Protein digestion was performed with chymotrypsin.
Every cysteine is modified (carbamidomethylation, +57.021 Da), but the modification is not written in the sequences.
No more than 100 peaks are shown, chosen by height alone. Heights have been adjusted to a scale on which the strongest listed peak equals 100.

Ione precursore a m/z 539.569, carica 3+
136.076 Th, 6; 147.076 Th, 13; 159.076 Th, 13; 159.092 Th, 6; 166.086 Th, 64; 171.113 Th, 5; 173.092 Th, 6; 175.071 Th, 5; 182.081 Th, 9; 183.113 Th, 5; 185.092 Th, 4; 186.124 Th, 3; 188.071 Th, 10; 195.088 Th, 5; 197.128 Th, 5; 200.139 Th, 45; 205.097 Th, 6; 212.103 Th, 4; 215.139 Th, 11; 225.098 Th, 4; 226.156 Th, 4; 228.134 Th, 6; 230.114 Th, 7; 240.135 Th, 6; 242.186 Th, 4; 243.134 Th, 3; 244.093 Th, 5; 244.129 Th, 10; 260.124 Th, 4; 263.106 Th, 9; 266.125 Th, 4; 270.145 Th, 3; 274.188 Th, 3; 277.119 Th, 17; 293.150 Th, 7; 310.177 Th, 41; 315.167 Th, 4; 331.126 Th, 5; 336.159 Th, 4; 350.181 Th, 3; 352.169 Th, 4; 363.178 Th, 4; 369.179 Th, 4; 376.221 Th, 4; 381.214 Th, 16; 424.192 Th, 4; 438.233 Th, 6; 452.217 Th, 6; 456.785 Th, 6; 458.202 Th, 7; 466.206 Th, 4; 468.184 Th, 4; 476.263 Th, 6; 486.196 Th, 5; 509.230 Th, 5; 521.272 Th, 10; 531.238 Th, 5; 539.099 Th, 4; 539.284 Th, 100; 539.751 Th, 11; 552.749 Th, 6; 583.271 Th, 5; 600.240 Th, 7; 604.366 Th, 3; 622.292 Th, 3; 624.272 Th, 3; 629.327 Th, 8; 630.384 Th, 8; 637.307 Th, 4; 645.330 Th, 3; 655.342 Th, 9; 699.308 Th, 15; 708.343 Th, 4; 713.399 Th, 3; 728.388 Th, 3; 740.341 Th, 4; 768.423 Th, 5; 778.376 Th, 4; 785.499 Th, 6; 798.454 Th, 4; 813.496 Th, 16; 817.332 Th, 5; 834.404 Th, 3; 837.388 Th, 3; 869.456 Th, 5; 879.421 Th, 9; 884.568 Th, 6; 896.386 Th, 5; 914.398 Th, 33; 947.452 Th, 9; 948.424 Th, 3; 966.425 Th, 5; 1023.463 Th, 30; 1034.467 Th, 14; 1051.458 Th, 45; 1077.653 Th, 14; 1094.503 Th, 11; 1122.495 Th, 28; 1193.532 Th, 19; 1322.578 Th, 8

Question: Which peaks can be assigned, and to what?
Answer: {"147.076": "a2", "166.086": "y1", "175.071": "b2", "244.093": "b3-H2O", "244.129": "int GVS", "263.106": "b6-H2O^2", "266.125": "int AGH", "277.119": "y2-H2O", "315.167": "int GVSA", "331.126": "b4-H2O", "458.202": "a5", "468.184": "b5-H2O", "486.196": "b5", "552.749": "b13-H2O^2", "600.240": "b7", "699.308": "b8", "896.386": "b11-H2O", "914.398": "b11", "1023.463": "a12", "1051.458": "b12", "1094.503": "a13", "1122.495": "b13", "1193.532": "b14", "1322.578": "b15"}

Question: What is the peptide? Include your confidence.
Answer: SSSSHGGVSAGHAAEEF
Chance of being right: 99%
Other candidates: none

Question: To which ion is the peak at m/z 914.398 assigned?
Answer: The ion b11 accounts for m/z 914.398: the first 11 residues (SSSSHGGVSAG), charge 1+.

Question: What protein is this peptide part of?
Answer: Intermediate filament protein ifb-2 (ifb-2, Q19286), residues 16 to 32.

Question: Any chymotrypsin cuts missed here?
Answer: No missed sites.